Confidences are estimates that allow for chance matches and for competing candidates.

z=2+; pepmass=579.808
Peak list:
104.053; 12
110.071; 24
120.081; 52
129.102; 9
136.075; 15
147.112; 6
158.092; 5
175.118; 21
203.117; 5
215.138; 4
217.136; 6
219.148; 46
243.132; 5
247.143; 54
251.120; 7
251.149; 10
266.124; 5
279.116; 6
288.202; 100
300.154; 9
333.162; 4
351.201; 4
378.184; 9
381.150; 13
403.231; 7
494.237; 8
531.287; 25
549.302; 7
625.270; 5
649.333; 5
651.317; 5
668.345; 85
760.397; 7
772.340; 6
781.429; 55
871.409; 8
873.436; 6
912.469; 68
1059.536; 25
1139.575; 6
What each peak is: 175.118 [y1 +R], 288.202 [y2 +L], 403.231 [y3 +D], 531.287 [y4 +Q], 668.345 [y5 +H], 781.429 [y6 +L], 912.469 [y7 +M], 1059.536 [y8 +F], 247.143 [b2 +VF], 378.184 [b3 +M], 871.409 [b7], 158.092 [y1-NH3], 651.317 [y5-NH3], 219.148 [a2], 251.120 [internal-FM-CO], 251.149 [internal-LH], 266.124 [internal-HQ], 279.116 [internal-FM], 381.150 [internal-HQD], 494.237 [internal-LHQD], 104.053 [Imm-M], 110.071 [Imm-H], 120.081 [Imm-F]
Match: VFMLHQDLR [99%]
Modified residues: none | Theoretical neutral mass: 1157.6015 Da | Source protein: Histone-lysine N-methyltransferase EHMT2 (EHMT2, Q96KQ7) | Species: Homo sapiens | Measured neutral mass: 1157.601 Da | Residues whose order the peaks leave open: none

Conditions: The biological source of the sample is Homo sapiens. Experimental condition: strain: peripheral blood mononuclear cells; material: whole cell lysate; extract: affinity pull-down on immobilised UNC0965 (biotinylated UNC0638). Enzyme: trypsin. Note that the instrument was Q Exactive. Multiply charged fragments may be listed at their singly charged m/z, since the data were charge-deconvoluted.